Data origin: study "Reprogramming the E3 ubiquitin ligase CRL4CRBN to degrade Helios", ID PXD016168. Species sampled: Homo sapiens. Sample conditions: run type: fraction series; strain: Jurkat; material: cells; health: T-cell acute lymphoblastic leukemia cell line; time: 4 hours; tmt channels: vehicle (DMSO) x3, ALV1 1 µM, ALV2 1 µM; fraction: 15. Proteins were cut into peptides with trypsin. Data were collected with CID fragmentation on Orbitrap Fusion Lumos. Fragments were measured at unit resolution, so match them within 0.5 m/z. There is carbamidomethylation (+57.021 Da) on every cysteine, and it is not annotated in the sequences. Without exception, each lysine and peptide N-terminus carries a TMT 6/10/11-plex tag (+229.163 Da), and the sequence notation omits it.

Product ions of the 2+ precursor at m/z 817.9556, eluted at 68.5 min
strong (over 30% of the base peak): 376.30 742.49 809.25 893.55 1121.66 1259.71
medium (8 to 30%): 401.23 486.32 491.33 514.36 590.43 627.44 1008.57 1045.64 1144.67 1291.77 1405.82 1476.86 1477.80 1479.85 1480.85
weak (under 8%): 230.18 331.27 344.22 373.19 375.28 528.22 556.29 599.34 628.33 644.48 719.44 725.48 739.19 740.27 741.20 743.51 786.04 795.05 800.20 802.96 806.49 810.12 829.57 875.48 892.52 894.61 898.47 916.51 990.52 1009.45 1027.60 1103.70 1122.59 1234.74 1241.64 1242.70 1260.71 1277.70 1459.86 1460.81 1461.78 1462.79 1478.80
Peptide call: NGILDSSEVDK
Confidence: firm
Mods: only the fixed ones
Theoretical neutral mass: 1633.8929 Da
Explained intensity: 82%
Bond coverage: 10 of 10
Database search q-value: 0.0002
Order not shown by the fragments: none
Labelled peaks: y1 (376.30) | y2 (491.33) | y3 (590.43) | y4 (719.44) | y5 (806.49) | y6 (893.55) | y7 (1008.57) | y8 (1121.66) | y9 (1234.74) | y10 (1291.77) | b1 (344.22) | b2 (401.23) | b3 (514.36) | b4 (627.44) | b5 (742.49) | b6 (829.57) | b7 (916.51) | b8 (1045.64) | b9 (1144.67) | b10 (1259.71) | y6-H2O (875.48) | y7-H2O (990.52) | b5-NH3 (725.48) | b7-H2O (898.47) | b8-H2O (1027.60) | b10-H2O (1241.64) | b10-NH3 (1242.70) | a2 (373.19) | a3 (486.32) | precursor-H2O^2 (809.25) | b4 iso1 (628.33) | b5 iso1 (743.51) | y6 iso1 (894.61) | y7 iso1 (1009.45) | y8 iso1 (1122.59) | b10 iso1 (1260.71)